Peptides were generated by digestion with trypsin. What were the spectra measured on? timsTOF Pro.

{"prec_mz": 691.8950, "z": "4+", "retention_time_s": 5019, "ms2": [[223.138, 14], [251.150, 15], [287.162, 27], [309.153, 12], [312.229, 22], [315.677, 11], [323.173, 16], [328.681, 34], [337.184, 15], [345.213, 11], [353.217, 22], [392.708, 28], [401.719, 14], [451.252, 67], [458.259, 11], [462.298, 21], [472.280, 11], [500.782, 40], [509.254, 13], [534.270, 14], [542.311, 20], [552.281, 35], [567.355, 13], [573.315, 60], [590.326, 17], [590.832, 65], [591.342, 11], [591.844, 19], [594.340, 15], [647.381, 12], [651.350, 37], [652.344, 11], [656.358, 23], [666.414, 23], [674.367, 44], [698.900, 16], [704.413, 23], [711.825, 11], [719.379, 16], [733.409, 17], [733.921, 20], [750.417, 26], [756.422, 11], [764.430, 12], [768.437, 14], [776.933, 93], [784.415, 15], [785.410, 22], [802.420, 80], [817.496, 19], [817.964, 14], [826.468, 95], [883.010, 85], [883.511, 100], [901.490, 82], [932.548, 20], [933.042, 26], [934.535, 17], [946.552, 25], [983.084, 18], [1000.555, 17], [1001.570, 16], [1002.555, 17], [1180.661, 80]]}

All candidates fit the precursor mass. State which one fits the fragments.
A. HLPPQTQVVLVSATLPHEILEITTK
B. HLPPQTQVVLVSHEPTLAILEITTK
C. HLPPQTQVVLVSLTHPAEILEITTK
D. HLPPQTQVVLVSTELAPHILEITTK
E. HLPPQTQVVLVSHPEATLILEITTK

Option A: HLPPQTQVVLVSATLPHEILEITTK. Count the b and y ions that match: 25 for A, 20 for B, 21 for C, 20 for D and 20 for E.

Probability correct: 99%
Peak annotations: 223.138 [y_4-NH3++], 251.150 [b_2+], 287.162 [b_5++], 312.229 [int(VVL)], 323.173 [int(PPQ)], 328.681 [b_6-H2O++], 392.708 [b_7-H2O++], 401.719 [b_7++], 451.252 [b_8++], 462.298 [y_4+], 500.782 [b_9++], 542.311 [y_9++], 552.281 [int(PPQTQ)], 573.315 [b_5+], 590.326 [int(PHEIL)], 590.832 [y_10++], 591.342 [y_5+], 647.381 [y_11++], 651.350 [int(PPQTQV)], 656.358 [b_6-H2O+], 674.367 [b_6+], 704.413 [y_6+], 733.409 [y_13++], 768.437 [b_21+++], 776.933 [y_14++], 784.415 [b_7-H2O+], 802.420 [b_7+], 817.496 [y_7+], 817.964 [y_15-NH3++], 826.468 [y_15++], 883.010 [y_16++], 883.511 [y_16++ isotope], 901.490 [b_8+], 932.548 [y_17++], 933.042 [y_17++ isotope], 946.552 [y_8+], 1000.555 [b_9+], 1180.661 [y_10+]